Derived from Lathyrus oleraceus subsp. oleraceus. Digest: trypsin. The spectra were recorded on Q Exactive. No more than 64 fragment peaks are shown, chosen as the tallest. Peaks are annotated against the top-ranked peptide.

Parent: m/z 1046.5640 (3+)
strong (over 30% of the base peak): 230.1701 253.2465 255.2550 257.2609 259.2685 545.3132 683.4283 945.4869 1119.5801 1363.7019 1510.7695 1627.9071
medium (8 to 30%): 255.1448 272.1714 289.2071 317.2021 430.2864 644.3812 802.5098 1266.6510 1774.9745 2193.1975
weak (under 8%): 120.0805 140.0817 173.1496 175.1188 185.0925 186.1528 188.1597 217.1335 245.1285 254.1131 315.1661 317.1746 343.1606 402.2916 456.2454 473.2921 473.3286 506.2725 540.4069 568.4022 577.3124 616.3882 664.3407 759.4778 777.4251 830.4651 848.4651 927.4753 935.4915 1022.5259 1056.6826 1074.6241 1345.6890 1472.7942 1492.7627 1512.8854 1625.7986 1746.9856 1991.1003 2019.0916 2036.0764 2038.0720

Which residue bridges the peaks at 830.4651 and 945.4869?
Taking the difference yields 115.0218, in agreement with aspartate (D), residue mass 115.0269.

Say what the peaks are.
y1 175.1188
y2 272.1714
y4 506.2725
y5 577.3124
y6 664.3407
y7 777.4251
y8 848.4651
y9 935.4915
y10 1022.5259
y11 1119.5801
y12 1266.6510
y13 1363.7019
y14 1510.7695
y15 1625.7986
y18 2193.1975
b1 317.2021
b2 430.2864
b3 545.3132
b4 644.3812
b5 830.4651
b6 945.4869
b9 1512.8854
b10 1627.9071
b11 1774.9745
b13 2019.0916
y2-17 255.1448
y4-17^2 245.1285
y13-18 1345.6890
y14-18 1492.7627
b6-18 927.4753
a1 289.2071
a2 402.2916
a4 616.3882
a11 1746.9856
a13 1991.1003
internal PS 185.0925
internal PSSA 343.1606
internal PSSAL 456.2454
internal K(tmt)D 473.2921
internal PLK(tmt) 568.4022
internal DPLK(tmt) 683.4283
F immonium 120.0805
tag ion 230.1701

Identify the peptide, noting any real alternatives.
(tmt)-SLDVWDPLK(tmt)DFPFPSSALSASFPR - 99%

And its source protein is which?
Heat shock protein (KIW84_072960, Q8H1A6, Pisum sativum), residues 20 to 43.

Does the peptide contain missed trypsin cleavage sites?
The number of missed sites is 1: after K9.

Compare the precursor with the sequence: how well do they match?
That is an error of +2.0 ppm, since the calculated m/z is 1046.5619.